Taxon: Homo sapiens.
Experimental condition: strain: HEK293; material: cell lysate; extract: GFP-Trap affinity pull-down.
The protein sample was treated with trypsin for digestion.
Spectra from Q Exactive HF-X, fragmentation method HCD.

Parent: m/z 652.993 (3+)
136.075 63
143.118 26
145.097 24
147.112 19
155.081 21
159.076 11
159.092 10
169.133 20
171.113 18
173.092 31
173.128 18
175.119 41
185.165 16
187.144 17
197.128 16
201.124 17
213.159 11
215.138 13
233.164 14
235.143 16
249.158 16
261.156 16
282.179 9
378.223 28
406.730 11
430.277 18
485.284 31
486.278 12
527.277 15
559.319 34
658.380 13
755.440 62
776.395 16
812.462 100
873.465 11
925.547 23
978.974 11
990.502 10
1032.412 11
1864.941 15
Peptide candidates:
#1 LQDEEASMGASYSKSLIK (prob. 40%)
#2 KMMHYFSQRTSEAAIR selected as M+1 (prob. 20%)
Observed mass: 1955.957 Da
Fragment assignments under the best match: y_1 at 147.112; y_3²⁺ at 187.144; y_8 at 925.547; b_10 at 1032.412; imm Y at 136.075